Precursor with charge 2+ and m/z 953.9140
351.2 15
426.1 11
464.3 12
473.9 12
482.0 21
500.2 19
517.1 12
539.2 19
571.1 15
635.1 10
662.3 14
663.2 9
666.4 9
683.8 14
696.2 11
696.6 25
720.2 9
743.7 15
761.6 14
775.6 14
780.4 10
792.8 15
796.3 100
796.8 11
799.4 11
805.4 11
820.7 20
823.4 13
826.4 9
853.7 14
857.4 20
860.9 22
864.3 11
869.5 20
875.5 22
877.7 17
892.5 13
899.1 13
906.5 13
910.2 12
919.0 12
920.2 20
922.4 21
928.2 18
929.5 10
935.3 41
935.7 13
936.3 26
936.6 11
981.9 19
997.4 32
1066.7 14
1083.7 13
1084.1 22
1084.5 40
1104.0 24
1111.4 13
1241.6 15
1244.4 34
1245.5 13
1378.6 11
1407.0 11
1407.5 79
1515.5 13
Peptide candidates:
1. EGISIYC(+57.02)SSNPQC(+57.02)TYK (0.99)
Molecular formula: C80H123N21O29S2 | Share of listed intensity explained: 35% | Bond coverage: 7 of 15 | Organism: Prymnesium parvum | Precursor neutral mass: 1905.813 Da | Stretches of unproven order: E1-G2, I3-I5, S9-N10, P11-Q12, C13-K16
Peak annotations:
mz,ion
571.1,y4
796.3,y6
997.4,y8
1084.5,y9
1244.4,y10
1407.5,y11
860.9,y14++
500.2,b5
823.4,b7
1111.4,b10
805.4,b7-H2O
635.1,a6
910.2,y7 or b8
1245.5,y10 M+1

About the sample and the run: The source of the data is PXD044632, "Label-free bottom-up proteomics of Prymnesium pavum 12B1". Species of origin: Prymnesium parvum. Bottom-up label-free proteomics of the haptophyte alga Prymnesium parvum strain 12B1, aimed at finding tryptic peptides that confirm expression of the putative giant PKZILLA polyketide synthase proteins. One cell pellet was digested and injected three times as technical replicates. Experimental condition: strain: 12B1; material: lyophilized cell pellet; extract: tryptic peptides (urea/SDS lysate). Digestion enzyme: trypsin. Fragmentation: CID; instrument: Orbitrap Fusion. Fragment masses are of low resolution, good to about 0.5 m/z.